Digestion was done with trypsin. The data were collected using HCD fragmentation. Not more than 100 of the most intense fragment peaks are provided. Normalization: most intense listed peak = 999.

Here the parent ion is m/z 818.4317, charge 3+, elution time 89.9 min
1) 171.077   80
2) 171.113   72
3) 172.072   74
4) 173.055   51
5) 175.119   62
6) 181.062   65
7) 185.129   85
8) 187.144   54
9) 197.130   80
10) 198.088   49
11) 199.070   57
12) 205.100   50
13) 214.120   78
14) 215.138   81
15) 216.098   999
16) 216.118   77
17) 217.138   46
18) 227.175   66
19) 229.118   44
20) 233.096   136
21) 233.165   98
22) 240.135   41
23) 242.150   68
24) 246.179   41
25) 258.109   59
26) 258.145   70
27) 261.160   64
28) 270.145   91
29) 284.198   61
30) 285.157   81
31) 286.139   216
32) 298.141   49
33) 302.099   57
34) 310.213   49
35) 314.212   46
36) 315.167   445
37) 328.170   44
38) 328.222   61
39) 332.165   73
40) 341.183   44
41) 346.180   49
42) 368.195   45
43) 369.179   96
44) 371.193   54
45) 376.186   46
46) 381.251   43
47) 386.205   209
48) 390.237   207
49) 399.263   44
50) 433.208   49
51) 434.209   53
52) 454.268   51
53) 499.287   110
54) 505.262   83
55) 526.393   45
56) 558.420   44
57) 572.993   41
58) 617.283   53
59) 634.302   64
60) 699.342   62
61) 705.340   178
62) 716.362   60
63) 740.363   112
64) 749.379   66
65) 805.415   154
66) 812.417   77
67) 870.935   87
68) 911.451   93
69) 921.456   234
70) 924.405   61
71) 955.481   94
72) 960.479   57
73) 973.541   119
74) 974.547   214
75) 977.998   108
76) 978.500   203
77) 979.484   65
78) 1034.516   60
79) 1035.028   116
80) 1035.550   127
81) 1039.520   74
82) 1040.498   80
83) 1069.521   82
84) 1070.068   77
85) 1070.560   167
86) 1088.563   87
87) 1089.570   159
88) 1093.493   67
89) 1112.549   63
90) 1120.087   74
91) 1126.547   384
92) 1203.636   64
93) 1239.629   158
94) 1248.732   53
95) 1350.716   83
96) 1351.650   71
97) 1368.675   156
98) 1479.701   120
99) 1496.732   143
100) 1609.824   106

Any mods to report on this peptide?
No, there is none to report.

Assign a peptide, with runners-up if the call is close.
1. TNVALLTMLQEIGNHLAEDGSVK, 99%

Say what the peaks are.
| m/z | ion |
|---|---|
| 171.113 | internal-VA |
| 172.072 | internal-GN |
| 173.055 | internal-DG |
| 185.129 | internal-AL |
| 187.144 | internal-LT-CO |
| 197.130 | internal-LT-H2O |
| 198.088 | b2-H2O |
| 199.070 | b2-NH3 |
| 205.100 | internal-TM-CO |
| 214.120 | internal-NV |
| 215.138 | internal-LT |
| 216.098 | b2 |
| 227.175 | internal-LL |
| 233.096 | internal-TM |
| 242.150 | internal-LQ |
| 246.179 | y2 |
| 258.109 | internal-QE |
| 284.198 | internal-VAL |
| 285.157 | internal-NVA |
| 298.141 | b3-NH3 |
| 302.099 | internal-EDG |
| 310.213 | internal-LLT-H2O |
| 315.167 | b3 |
| 328.170 | internal-LTM-H2O |
| 328.222 | internal-LLT |
| 346.180 | internal-LTM |
| 368.195 | b4-H2O |
| 369.179 | b4-NH3 |
| 371.193 | internal-LQE |
| 386.205 | b4 |
| 390.237 | y4 |
| 399.263 | internal-ALLT |
| 499.287 | b5 |
| 505.262 | y5 |
| 617.283 | y6-NH3 |
| 634.302 | y6 |
| 705.340 | y7 |
| 740.363 | y14-NH3^2+ |
| 805.415 | y15^2+ |
| 812.417 | parent-H2O^3+ |
| 870.935 | y16^2+ |
| 921.456 | y17^2+ |
| 955.481 | y9 |
| 977.998 | y18^2+ |
| 978.500 | y18^2+ iso1 |
| 1069.521 | y10 |
| 1070.068 | y20^2+ |
| 1070.560 | y20^2+ iso1 |
| 1126.547 | y11 |
| 1239.629 | y12 |
| 1351.650 | y13-NH3 |
| 1368.675 | y13 |
| 1479.701 | y14-NH3 |
| 1496.732 | y14 |
| 1609.824 | y15 |

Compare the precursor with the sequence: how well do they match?
The deviation from the calculated m/z of 818.4283 is +4.1 ppm.

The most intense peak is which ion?
The peak at m/z 216.098 is b2: the first 2 residues (TN), charge 1+.